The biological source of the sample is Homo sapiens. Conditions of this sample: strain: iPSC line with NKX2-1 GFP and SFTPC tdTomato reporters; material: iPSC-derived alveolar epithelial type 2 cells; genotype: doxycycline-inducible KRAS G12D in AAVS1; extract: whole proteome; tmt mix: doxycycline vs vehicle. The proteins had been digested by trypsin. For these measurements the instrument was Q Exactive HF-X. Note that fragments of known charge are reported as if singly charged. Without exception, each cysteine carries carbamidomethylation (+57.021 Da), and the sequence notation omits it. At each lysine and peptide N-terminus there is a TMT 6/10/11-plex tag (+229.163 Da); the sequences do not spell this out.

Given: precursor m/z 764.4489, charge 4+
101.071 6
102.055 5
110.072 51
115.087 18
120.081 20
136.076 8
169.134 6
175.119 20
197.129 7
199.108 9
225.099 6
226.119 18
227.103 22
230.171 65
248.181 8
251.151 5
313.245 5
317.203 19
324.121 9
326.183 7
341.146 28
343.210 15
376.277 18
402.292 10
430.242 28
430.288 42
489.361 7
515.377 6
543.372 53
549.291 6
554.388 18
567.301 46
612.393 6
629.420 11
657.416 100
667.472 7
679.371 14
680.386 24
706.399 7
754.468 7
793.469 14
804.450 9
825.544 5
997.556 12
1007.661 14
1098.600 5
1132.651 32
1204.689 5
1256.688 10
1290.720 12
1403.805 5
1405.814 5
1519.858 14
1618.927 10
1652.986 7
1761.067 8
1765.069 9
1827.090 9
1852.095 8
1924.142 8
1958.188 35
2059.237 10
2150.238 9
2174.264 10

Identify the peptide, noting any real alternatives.
SLLNPQDTPVKISAPELLLHSPAR [very strong, 99%]

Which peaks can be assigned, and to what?
101.071 (imm. Q); 102.055 (imm. E); 110.072 (imm. H); 169.134 (internal-PV-CO); 175.119 (y1); 197.129 (internal-PV); 199.108 (internal-TP); 225.099 (internal-HS); 226.119 (internal-PQ); 227.103 (internal-PE); 230.171 (cleaved tag); 251.151 (internal-LH); 317.203 (b1); 326.183 (y3-NH3); 341.146 (internal-PQD); 343.210 (y3); 402.292 (a2); 430.242 (y4); 430.288 (b2); 515.377 (a3); 543.372 (b3); 549.291 (y5-H2O); 554.388 (internal-PVK); 567.301 (y5); 629.420 (a4); 657.416 (b4); 667.472 (internal-PVKI); 680.386 (y6); 754.468 (b5); 793.469 (y7); 825.544 (internal-PVKISA); 997.556 (b7); 1098.600 (b8); 1132.651 (y10); 1290.720 (y12); 1403.805 (y13); 1761.067 (y14); 1765.069 (b12); 1852.095 (b13)

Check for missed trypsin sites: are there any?
Yes, 1: after K11.